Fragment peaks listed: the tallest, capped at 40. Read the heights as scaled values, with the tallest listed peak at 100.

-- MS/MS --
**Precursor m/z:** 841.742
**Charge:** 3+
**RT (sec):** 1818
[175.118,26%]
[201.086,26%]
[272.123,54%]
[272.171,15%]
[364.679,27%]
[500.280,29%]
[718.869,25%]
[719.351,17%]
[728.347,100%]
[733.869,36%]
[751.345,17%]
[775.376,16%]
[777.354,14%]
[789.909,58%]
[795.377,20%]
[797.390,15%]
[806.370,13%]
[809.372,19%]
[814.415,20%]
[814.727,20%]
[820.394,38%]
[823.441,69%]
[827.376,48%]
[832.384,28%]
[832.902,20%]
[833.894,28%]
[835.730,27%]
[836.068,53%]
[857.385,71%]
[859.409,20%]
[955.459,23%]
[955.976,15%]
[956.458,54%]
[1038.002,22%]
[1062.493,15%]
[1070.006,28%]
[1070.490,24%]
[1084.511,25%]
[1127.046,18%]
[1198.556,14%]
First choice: EAALNDKKPGPGM[+15.9949]NGAVEPC[+57.0215]AQPR
Reliability: confident
Monoisotopic mass: 2522.2006 Da; Bond coverage: 13 of 23; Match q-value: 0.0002; Organism: Mus musculus; Measured neutral mass: 2522.204 Da
Annotation: {"175.12": "y1", "272.17": "y2", "728.35": "y6", "364.68": "y6 2+", "857.39": "y7", "956.46": "y8", "1084.51": "y10", "1198.56": "y11", "827.38": "y16 2+", "955.46": "y18 2+", "1070.01": "y20 2+", "201.09": "b2", "272.12": "b3", "1062.49": "b21 2+", "795.38": "y16-CH4SO 2+", "1038.00": "y20-CH4SO 2+", "775.38": "b16-H2O 2+", "835.73": "precursor-H2O 3+", "836.07": "precursor-NH3 3+"}

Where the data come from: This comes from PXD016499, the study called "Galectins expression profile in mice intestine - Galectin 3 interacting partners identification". Source species: Mus musculus. Sample details: strain: C57BL/6; material: jejunum enterocytes. enzyme=trypsin. Fragmentation used: HCD.